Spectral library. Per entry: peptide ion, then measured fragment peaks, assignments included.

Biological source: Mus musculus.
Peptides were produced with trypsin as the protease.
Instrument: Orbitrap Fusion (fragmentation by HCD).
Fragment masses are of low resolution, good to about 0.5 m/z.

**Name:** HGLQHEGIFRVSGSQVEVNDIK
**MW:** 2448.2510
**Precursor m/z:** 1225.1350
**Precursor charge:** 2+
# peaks
(129.16,528) y1-H2O
(136.16,641)
(195.13,781) b2
(260.19,829) y2
(290.29,508) b3-H2O
(308.17,689) b3
(414.21,516)
(436.31,1267) b4
(472.22,637) y4-NH3
(489.20,1923) y4
(549.15,518)
(557.17,747)
(573.20,732) b5
(588.25,1428) y5
(605.24,534)
(620.04,662)
(636.24,507)
(694.17,629)
(699.27,602) y6-H2O
(702.22,2399) b6
(717.47,1290) y6
(740.11,560)
(760.23,659)
(807.32,719)
(817.38,1316) b15 2+
(840.90,712)
(867.19,757)
(873.64,738)
(894.22,723)
(931.75,1219) b17 2+
(935.87,808)
(949.55,1110)
(965.50,756)
(981.06,984) b18 2+
(989.41,1425)
(1003.97,719)
(1038.27,1456) b19 2+
(1051.06,1162)
(1088.23,836) y10
(1095.73,9684) b20 2+
(1096.62,3920)
(1133.04,1425)
(1138.41,1881)
(1152.26,4350) b21 2+
(1156.93,3141) y21 2+
(1161.29,1762)
(1182.53,1257)
(1216.70,10000)
(1217.52,2232)
(1272.53,2512)
(1325.33,569)
(1329.69,561)
(1330.53,899)
(1356.91,568)
(1386.48,618)
(1399.27,1042)
(1426.81,629)
(1431.60,1326)
(1457.60,634)
(1475.72,1876)
(1476.74,547)
(1500.94,1310)
(1542.41,647)
(1590.71,583)
Probability correct: 99%

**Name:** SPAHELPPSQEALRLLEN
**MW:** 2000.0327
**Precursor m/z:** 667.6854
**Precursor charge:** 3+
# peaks
(133.07,5337) y1
(157.04,600) a2
(185.05,492) b2
(199.13,489)
(209.09,588)
(227.13,2450)
(243.13,577)
(244.06,4331) y2-H2O
(261.98,1183) y2
(267.05,458)
(310.00,645)
(358.70,567)
(366.64,2925) b7 2+
(380.21,626)
(392.04,665)
(393.17,1362) b4
(410.16,674)
(415.23,1020) b8 2+ or y7 2+
(451.11,494)
(458.25,966)
(467.26,510)
(494.22,526) a5
(504.19,788) b5-H2O
(513.72,936) b10-H2O 2+
(522.25,3262) b5
(523.22,879) b5 13C
(539.18,1042)
(587.35,1096)
(607.23,1738) a6
(617.36,1986)
(635.24,10000) b6
(636.23,2520) b6 13C
(644.36,2043) y5
(683.92,2346) y12 2+
(732.26,1533) b7
(740.29,536)
(757.43,3911) y6
(758.45,1124) y6 13C
(811.38,1003) b8-H2O or y7-NH3
(813.95,2198) b15 2+
(828.36,3474) y7
(829.36,1559)
(870.58,2252) b16 2+
(898.43,1006) b9-H2O
(916.38,750) b9
(935.05,3203) b17 2+
(936.09,814)
(940.43,855) y8-NH3
(957.48,3406) y8
(958.51,1461) y8 13C
(1044.46,404) b10
(1068.49,724) y9-NH3
(1069.61,410) y9-NH3 13C
(1077.57,517)
(1085.61,1081) y9
(1105.57,1860)
(1106.58,575)
(1137.64,467)
(1172.61,666) y10
(1173.58,812) b11
(1218.63,429)
(1234.65,2076)
(1235.59,1142)
(1347.71,607)
Probability correct: 99%